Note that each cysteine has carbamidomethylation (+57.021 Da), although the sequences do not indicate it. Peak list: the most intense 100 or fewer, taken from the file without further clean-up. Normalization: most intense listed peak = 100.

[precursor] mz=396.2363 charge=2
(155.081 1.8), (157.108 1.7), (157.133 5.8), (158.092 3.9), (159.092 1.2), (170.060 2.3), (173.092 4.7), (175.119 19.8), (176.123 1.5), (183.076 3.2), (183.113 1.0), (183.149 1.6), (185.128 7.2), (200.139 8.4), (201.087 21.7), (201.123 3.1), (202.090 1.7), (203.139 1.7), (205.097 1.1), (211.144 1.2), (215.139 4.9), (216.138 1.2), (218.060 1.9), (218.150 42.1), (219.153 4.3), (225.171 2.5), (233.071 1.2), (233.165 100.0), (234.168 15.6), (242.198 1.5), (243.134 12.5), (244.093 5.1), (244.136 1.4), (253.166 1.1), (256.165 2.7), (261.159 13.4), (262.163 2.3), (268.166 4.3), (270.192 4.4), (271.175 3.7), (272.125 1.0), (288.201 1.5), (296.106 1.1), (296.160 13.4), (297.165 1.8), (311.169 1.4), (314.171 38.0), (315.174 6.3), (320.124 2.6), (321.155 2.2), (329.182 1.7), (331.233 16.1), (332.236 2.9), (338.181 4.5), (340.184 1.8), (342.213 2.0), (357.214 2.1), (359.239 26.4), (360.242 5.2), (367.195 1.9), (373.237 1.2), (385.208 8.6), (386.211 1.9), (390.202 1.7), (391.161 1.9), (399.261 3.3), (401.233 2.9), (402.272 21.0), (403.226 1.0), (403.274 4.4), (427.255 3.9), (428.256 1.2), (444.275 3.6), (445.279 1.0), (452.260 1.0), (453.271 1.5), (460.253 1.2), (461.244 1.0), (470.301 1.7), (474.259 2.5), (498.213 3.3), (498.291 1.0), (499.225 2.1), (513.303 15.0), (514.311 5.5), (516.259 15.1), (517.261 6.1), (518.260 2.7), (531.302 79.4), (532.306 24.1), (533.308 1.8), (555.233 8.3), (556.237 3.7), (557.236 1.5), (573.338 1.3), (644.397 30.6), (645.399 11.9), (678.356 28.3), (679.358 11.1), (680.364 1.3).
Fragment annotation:
218.150: y2+
331.233: y3+
402.272: y4+
644.397: y6+
261.159: b2+
390.202: b3+
461.244: b4+
200.139: y2-H2O+
201.123: y2-NH3+
513.303: y5-H2O+
233.165: a2+
256.165: int ALA
296.160: int LEA-H2O
314.171: int LEA
385.208: int EALA
427.255: int LEAL
219.153: y2+ isotope
234.168: a2+ isotope
262.163: b2+ isotope
297.165: int LEA-H2O isotope
315.174: int LEA isotope
332.236: y3+ isotope
386.211: int EALA isotope
403.274: y4+ isotope
428.256: int LEAL isotope
514.311: y5-H2O+ isotope
645.399: y6+ isotope
Possible sequences: {"FLEALAK": "95%"}
PTMs: none
Formula: C38H62N8O10
Theoretical neutral mass: 790.4589 Da
Precursor mass error: -1.1 ppm
Bonds covered: 5 of 6
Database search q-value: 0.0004
Protein's organism: Ruegeria pomeroyi
Neutral mass: 790.458 Da
Residues whose order the peaks leave open: A6-K7

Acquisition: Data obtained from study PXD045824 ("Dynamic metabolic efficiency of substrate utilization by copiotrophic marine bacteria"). Organisms in this study: Alteromonas macleodii and Ruegeria pomeroyi DSS-3. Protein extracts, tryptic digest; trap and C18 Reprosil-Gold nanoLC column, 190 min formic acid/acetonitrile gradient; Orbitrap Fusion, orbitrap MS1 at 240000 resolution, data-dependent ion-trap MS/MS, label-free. Conditions of this sample: strain: DSS-3; material: cells; medium: acetate. Protease: trypsin. MS/MS acquired on Orbitrap Fusion.